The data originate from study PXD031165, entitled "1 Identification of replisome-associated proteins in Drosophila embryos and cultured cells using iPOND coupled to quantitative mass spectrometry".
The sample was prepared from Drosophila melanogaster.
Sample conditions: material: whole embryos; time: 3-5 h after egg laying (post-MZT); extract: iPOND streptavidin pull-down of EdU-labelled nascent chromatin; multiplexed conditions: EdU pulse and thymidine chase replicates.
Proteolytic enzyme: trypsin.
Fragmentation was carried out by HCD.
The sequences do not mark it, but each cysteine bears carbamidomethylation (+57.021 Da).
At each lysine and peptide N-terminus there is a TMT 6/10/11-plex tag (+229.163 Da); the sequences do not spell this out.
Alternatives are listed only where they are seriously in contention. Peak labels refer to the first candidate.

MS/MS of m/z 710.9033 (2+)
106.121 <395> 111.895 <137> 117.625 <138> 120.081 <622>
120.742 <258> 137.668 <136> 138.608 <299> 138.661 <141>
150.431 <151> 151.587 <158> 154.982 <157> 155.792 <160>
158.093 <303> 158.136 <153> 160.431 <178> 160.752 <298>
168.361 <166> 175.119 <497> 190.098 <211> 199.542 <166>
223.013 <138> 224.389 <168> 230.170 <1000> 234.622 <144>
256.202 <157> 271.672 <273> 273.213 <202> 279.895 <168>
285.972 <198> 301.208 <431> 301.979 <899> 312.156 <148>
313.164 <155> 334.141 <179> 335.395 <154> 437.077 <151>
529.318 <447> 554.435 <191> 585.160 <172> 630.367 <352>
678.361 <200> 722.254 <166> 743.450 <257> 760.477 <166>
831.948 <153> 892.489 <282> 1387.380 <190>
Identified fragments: 175.119 = y1, 678.361 = y5, 892.489 = y7, 301.208 = b1, 529.318 = b3, 630.367 = b4, 743.450 = b5, 158.093 = y1-NH3, 273.213 = a1, 120.081 = imm. F, 230.170 = whole tag
Peptide: ALDTLQEVFR, probability 0.98
Modified residues: only the fixed ones
Elemental formula: C61[13C]4H106N15[15N]O19
Mass error: -0.3 ppm
Cleavages seen: 5 of 9
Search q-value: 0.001
Observed mass: 1419.792 Da
Order taken from the database: L2-D3, Q6-F9